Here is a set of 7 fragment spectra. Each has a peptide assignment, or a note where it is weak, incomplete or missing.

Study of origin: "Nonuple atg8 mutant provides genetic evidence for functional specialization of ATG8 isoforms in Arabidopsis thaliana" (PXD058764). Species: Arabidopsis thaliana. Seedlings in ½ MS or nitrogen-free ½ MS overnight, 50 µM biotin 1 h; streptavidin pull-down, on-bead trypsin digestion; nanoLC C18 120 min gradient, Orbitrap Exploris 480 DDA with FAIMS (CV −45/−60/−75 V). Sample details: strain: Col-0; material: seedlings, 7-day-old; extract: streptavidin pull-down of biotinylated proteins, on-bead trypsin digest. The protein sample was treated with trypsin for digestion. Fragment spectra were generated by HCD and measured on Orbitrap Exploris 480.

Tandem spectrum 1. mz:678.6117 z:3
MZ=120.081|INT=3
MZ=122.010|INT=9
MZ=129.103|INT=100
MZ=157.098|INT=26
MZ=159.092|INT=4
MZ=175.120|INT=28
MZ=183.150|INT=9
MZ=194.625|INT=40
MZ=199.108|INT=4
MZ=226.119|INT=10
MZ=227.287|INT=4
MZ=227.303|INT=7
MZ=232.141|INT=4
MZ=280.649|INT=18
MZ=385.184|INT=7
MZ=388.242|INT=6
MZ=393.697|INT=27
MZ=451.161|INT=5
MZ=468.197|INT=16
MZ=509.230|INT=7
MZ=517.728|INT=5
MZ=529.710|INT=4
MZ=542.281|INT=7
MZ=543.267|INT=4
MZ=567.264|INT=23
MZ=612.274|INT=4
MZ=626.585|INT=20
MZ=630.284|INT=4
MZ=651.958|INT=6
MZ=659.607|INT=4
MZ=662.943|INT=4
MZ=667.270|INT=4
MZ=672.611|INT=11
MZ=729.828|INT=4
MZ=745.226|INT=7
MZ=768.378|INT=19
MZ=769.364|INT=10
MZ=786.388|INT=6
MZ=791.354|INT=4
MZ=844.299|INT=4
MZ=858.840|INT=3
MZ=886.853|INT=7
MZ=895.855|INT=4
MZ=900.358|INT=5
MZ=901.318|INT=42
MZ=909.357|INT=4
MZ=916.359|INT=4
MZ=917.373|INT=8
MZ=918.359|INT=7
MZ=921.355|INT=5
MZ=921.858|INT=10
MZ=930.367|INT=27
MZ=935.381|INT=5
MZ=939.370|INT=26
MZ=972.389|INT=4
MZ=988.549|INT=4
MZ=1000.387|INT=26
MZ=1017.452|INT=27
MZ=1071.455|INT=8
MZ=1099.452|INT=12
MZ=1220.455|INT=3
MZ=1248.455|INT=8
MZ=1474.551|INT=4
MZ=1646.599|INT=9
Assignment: GVSGSC(+45.99)NIDVVC(+45.99)PEGDGRR plus a sodium ion in place of a proton (+21.982 Da), site not determined (90%)
Ions assigned:
- a2, 129.103
- b2, 157.098
- y1, 175.120
- y3²⁺, 194.625
- b3-H2O, 226.119
- y5²⁺, 280.649
- y7-NH3²⁺, 385.184
- y3, 388.242
- y7²⁺, 393.697
- y8²⁺, 468.197
- y9²⁺, 517.728
- y5-H2O, 542.281
- y5-NH3, 543.267
- y10²⁺, 567.264
- internal PEGDGR, 612.274
- y17³⁺, 626.585
- y18³⁺, 659.607
- precursor-H2O³⁺, 672.611
- y7-H2O, 768.378
- y7-NH3, 769.364
- y7, 786.388
- y15-NH3²⁺, 858.840
- y16-H2O²⁺, 886.853
- y16²⁺, 895.855
- b9, 901.318
- y8-H2O, 917.373
- y8-NH3, 918.359
- b18-H2O²⁺, 921.355
- b18-NH3²⁺, 921.858
- b18²⁺, 930.367
- y8, 935.381
- y17²⁺, 939.370
- a10, 972.389
- b10, 1000.387
- a11, 1071.455
- b11, 1099.452
- a12, 1220.455
- b12, 1248.455
- b14, 1474.551
- b16, 1646.599

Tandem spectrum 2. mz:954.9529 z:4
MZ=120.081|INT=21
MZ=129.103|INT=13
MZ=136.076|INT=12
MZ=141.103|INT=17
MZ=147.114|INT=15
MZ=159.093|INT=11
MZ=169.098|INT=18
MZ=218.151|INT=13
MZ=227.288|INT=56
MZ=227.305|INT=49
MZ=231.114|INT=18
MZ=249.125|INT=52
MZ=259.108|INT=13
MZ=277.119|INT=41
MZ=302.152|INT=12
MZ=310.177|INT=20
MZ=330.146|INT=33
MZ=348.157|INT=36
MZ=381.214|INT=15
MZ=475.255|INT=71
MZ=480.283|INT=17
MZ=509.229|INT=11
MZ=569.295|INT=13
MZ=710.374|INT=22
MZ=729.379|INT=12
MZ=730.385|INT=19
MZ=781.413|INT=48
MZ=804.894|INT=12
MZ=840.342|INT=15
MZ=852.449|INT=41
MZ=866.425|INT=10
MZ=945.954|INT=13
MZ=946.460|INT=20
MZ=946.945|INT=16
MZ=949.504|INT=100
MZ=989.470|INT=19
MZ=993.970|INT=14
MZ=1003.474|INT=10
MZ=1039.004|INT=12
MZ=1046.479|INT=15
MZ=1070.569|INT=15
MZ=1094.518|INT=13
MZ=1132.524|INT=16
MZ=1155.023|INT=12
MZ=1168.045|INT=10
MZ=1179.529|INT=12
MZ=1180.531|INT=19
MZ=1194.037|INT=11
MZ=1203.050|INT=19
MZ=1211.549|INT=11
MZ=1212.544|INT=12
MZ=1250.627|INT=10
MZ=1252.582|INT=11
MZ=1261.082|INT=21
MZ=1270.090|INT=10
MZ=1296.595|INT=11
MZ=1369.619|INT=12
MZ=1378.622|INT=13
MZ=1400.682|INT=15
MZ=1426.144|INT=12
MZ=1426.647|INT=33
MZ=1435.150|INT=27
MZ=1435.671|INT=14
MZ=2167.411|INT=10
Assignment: EFAVGNVETHFIEHHK(+14.02)SDLFADESNPAATEVAYK (10%); or EFAVGNVETHFIEHHKSD(+14.02)LFADESNPAATEVAYK (10%); or EFAVGNVETHFIEHHKSDLFAD(+14.02)ESNPAATEVAYK (10%); or other (70%)
The doubt is over which residue is modified.
Ions assigned, assuming the first:
- F immonium, 120.081
- y1-H2O, 129.103
- Y immonium, 136.076
- internal PA-CO, 141.103
- y1, 147.114
- internal PA, 169.098
- a2, 249.125
- b2-H2O, 259.108
- b2, 277.119
- y2, 310.177
- b3-H2O, 330.146
- b3, 348.157
- y3, 381.214
- y9²⁺, 475.255
- y4, 480.283
- internal PAATEV, 569.295
- y6, 710.374
- y7, 781.413
- y8, 852.449
- y9, 949.504
- b25-NH3²⁺, 1426.144
- b25-NH3²⁺ iso1, 1426.647

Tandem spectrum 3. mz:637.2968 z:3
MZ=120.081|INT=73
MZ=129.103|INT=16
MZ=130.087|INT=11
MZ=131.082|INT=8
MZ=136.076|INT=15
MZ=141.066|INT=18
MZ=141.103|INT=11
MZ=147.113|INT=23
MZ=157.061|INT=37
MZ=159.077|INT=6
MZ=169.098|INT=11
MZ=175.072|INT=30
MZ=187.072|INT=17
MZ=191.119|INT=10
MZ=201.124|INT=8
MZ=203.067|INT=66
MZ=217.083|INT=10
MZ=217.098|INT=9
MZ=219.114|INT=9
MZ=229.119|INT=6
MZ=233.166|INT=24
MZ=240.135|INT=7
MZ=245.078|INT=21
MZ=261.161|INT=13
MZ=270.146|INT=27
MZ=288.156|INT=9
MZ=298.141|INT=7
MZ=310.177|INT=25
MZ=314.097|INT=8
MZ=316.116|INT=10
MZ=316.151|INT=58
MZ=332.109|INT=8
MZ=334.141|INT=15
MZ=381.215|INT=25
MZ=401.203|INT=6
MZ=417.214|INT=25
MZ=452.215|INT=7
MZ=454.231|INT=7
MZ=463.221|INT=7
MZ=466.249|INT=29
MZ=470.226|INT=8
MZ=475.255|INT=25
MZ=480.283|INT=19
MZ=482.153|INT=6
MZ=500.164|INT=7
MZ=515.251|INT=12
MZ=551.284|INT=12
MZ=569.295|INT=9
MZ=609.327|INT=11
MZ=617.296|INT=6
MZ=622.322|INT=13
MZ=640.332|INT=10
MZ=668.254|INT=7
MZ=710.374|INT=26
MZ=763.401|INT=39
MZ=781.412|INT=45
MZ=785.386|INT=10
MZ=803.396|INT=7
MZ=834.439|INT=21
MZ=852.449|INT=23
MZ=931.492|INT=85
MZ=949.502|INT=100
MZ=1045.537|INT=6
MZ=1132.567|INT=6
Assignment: unknown

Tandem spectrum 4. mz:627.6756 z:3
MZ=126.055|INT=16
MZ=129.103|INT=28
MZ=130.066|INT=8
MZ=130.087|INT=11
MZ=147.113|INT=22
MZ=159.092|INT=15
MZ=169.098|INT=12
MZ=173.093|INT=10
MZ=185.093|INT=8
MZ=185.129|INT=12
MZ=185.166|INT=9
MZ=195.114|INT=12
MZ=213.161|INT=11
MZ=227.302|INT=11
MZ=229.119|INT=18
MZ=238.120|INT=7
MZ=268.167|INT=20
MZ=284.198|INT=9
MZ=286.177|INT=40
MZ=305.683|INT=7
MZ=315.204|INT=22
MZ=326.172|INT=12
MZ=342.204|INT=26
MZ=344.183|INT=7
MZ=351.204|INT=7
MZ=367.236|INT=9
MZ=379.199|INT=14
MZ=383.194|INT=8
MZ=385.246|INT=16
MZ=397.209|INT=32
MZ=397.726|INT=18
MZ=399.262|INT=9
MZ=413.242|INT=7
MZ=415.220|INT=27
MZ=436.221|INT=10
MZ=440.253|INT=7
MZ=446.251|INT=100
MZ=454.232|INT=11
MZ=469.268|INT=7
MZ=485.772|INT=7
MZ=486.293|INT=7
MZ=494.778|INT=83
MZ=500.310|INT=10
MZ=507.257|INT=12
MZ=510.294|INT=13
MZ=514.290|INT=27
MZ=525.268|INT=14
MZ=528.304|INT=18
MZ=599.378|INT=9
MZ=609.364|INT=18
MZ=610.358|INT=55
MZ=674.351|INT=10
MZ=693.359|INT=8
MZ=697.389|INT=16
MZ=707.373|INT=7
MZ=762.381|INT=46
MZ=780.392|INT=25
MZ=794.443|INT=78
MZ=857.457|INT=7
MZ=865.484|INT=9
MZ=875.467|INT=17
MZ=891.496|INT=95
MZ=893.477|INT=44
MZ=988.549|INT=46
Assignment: unidentified

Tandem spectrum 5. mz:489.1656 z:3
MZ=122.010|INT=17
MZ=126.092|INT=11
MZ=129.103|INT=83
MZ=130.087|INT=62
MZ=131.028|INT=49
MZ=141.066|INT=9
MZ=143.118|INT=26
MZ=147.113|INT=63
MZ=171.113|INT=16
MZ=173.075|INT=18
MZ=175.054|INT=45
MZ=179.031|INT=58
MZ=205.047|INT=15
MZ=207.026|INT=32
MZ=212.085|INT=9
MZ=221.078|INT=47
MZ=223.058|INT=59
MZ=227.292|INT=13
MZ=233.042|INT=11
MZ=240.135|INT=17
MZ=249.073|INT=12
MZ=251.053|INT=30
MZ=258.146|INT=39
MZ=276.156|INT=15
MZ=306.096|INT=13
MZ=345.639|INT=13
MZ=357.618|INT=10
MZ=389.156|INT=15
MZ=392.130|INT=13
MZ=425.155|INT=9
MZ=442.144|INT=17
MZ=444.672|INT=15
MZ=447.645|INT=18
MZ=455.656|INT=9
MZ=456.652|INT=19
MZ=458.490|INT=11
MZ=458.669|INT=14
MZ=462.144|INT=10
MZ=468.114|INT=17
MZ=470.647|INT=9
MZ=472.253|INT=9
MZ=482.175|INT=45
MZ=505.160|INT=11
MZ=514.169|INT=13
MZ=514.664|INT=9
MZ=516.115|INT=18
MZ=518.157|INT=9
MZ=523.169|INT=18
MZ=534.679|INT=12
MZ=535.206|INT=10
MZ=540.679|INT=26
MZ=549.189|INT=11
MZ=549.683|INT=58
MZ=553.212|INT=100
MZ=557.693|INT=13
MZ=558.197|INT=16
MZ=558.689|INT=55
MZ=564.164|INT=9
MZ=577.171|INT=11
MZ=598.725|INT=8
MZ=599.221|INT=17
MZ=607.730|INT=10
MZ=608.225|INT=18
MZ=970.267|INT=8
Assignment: TC(+45.99)VADESHAGC(+45.99)EK, carrying an aluminium ion in place of three protons (+23.958 Da) at an undetermined site (90%)
Ions assigned:
- y1-H2O, 129.103
- y1-NH3, 130.087
- internal VA-CO, 143.118
- y1, 147.113
- internal VA, 171.113
- internal GC(+45.99)-CO, 179.031
- internal GC(+45.99), 207.026
- internal C(+45.99)V-CO, 221.078
- a2, 223.058
- b2-H2O, 233.042
- internal C(+45.99)V, 249.073
- b2, 251.053
- y2-H2O, 258.146
- y2, 276.156
- y6²⁺, 345.639
- y7²⁺, 389.156
- y3, 425.155
- y8-H2O²⁺, 444.672
- y4, 482.175
- y9-H2O²⁺, 514.169
- y9²⁺, 523.169
- y5-H2O, 535.206
- y10-H2O²⁺, 549.683
- y5, 553.212
- y10²⁺, 558.689
- y11-H2O²⁺, 599.221
- y11²⁺, 608.225

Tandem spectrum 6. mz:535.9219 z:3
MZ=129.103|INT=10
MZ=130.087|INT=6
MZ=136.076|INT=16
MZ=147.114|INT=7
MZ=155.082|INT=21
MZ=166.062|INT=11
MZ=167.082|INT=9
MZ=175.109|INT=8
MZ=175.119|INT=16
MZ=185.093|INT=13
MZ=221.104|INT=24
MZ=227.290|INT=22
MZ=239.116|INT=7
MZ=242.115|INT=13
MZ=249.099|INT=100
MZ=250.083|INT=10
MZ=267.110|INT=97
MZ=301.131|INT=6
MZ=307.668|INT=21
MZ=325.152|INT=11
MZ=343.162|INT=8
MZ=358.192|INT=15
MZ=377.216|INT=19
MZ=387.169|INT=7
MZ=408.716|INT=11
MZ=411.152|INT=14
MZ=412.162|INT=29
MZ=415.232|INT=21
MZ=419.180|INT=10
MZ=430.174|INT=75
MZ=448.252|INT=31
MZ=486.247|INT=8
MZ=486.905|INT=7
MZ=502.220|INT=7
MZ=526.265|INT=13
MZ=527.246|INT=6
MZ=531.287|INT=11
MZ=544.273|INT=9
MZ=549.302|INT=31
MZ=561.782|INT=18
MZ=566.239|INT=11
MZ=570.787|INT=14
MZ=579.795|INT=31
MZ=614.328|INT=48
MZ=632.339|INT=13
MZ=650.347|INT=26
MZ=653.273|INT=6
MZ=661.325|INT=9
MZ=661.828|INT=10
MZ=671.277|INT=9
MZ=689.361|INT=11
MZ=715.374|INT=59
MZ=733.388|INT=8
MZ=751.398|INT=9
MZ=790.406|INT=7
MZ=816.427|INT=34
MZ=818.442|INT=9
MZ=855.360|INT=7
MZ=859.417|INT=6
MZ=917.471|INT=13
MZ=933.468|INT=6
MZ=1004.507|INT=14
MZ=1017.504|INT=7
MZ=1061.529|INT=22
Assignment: no reliable match

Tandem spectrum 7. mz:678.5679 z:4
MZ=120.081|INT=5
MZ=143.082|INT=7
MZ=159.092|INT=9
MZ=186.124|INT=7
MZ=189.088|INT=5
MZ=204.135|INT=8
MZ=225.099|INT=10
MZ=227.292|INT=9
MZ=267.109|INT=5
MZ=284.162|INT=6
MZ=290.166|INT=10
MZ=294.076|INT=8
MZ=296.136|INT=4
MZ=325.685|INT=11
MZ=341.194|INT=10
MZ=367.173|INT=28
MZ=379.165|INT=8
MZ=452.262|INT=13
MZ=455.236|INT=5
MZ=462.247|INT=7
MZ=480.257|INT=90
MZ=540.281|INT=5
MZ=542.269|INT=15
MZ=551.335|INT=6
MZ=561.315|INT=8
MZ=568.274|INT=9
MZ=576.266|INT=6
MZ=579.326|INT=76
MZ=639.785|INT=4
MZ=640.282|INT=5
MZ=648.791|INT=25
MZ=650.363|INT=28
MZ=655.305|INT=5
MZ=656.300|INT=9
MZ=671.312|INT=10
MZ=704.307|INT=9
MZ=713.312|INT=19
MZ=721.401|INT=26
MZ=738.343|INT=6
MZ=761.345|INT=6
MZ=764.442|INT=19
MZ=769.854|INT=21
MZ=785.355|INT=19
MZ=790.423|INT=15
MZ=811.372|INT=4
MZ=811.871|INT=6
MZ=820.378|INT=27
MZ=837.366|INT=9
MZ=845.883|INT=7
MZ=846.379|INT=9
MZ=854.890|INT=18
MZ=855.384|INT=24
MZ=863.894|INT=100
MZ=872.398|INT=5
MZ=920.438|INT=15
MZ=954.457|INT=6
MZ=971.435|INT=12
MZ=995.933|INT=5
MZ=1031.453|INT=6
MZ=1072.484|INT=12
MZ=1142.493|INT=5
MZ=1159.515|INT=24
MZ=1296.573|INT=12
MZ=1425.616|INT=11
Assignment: HSAALVAAC(+47.98)ISTIEHSTWNESNHGK (90%)
Ions assigned:
- internal AA, 143.082
- W immonium, 159.092
- y2-H2O, 186.124
- internal ST, 189.088
- y2, 204.135
- b2, 225.099
- internal EH, 267.109
- b6²⁺, 290.166
- internal AAC(+47.98), 294.076
- b3, 296.136
- b7²⁺, 325.685
- y3, 341.194
- b4, 367.173
- a5, 452.262
- y4, 455.236
- b5-H2O, 462.247
- b5, 480.257
- y5, 542.269
- a6, 551.335
- b6-H2O, 561.315
- y15³⁺, 576.266
- b6, 579.326
- y11-H2O²⁺, 639.785
- y11-NH3²⁺, 640.282
- y11²⁺, 648.791
- b7, 650.363
- y6, 671.312
- y12-H2O²⁺, 704.307
- y12²⁺, 713.312
- b8, 721.401
- y13-NH3²⁺, 761.345
- y13²⁺, 769.854
- y7, 785.355
- y14-NH3²⁺, 811.871
- y15-H2O²⁺, 854.890
- y15-NH3²⁺, 855.384
- y15²⁺, 863.894
- b9, 872.398
- y16²⁺, 920.438
- y8, 971.435
- y17²⁺, 995.933
- y18²⁺, 1031.453
- y9, 1072.484
- y10-NH3, 1142.493
- y10, 1159.515
- y11, 1296.573
- y12, 1425.616